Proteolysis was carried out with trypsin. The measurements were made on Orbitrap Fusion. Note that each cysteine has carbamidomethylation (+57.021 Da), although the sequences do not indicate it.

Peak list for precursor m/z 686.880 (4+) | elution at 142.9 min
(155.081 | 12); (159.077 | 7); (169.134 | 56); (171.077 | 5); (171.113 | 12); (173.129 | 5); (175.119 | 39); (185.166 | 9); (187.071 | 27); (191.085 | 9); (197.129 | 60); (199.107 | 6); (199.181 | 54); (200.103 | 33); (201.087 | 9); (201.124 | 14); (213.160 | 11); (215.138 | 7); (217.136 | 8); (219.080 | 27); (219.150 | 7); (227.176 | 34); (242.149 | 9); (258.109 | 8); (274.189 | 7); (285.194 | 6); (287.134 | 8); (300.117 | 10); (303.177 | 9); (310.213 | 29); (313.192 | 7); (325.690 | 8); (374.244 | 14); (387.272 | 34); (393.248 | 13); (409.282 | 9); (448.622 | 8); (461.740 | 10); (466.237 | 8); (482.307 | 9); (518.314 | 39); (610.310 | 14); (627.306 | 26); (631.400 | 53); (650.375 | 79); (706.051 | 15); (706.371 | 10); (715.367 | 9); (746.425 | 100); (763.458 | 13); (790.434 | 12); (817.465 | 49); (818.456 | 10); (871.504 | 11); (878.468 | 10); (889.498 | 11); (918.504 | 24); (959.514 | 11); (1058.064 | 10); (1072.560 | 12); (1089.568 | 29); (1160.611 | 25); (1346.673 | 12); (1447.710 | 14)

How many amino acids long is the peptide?
It contains 26 residues.

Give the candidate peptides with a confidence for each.
  LLFVTDTVVPVLTGEAGNTADLMLVR: very strong

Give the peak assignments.
mz,ion
746.425,y6
197.129,internal VP
169.134,internal VP-CO
199.181,a2
631.400,y5
817.465,y7
175.119,y1
518.314,y4
227.176,b2
387.272,y3
1089.568,y10
310.213,internal PVL
187.071,internal GE
1160.611,y11
918.504,y8
201.124,internal VT
1447.710,y14
374.244,b3
1346.673,y13
790.434,b7
1072.560,y10-NH3
871.504,b8-H2O
213.160,internal VL
889.498,b8
185.166,internal VL-CO
715.367,y14-H2O^2
409.282,internal VPVL
201.087,internal EA
258.109,internal GEA
287.134,internal NTA
274.189,y2
215.138,internal LT
159.077,internal TG
173.129,internal VT-CO
Apparently also in the isolation window: AGALSMVPTTSSATHLIDEVLPHLAGR (4+, m/z 686.86): b3 200.103, y3 303.177, y6 650.375, y7 763.458